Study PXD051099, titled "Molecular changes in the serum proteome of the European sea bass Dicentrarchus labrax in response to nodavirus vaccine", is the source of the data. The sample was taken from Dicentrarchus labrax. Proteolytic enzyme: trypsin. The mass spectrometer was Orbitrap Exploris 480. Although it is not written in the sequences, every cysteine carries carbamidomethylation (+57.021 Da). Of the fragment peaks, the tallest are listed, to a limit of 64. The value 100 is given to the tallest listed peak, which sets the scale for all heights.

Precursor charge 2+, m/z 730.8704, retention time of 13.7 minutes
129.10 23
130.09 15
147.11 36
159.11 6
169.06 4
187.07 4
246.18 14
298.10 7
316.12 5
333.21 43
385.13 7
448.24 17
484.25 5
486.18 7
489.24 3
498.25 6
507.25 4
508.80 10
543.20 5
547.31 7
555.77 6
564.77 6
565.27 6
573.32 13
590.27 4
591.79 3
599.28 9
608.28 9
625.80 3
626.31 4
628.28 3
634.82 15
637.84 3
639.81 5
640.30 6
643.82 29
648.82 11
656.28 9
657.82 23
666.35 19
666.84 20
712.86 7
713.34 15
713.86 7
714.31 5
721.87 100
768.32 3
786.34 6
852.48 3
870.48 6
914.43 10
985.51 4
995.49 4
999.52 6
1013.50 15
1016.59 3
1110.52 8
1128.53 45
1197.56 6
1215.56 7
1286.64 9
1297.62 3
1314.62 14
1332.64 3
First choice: EGEEGRQKVDSVK (0.99)
Chemical formula: C59H101N19O24; Calculated monoisotopic mass: 1459.7267 Da; Precursor mass error: -0.3 ppm; Source protein: Vitellogenin domain-containing protein (apobb.1, A0A8C4GX89); Precursor neutral mass: 1459.726 Da; Order taken from the database: G5-Q7
Fragment assignments:
- y1-H2O+, 129.10
- y1-NH3+, 130.09
- y1+, 147.11
- b2-H2O+, 169.06
- b2+, 187.07
- y2+, 246.18
- b3-H2O+, 298.10
- b3+, 316.12
- y3+, 333.21
- y4+, 448.24
- b9-H2O++, 498.25
- b9++, 507.25
- y9++, 508.80
- y5+, 547.31
- b10-H2O++, 555.77
- b10++, 564.77
- b10++ 13C, 565.27
- y10++, 573.32
- b11-H2O++, 599.28
- b11++, 608.28
- y11++, 637.84
- b12-H2O++, 648.82
- b12++, 657.82
- y12++, 666.35
- parent-H2O++, 721.87
- b7-H2O+, 768.32
- b7+, 786.34
- b8+, 914.43
- a9+, 985.51
- b9-H2O+, 995.49
- b9+, 1013.50
- y9+, 1016.59
- b10-H2O+, 1110.52
- b10+, 1128.53
- b11-H2O+, 1197.56
- b11+, 1215.56
- a12+, 1286.64
- b12+, 1314.62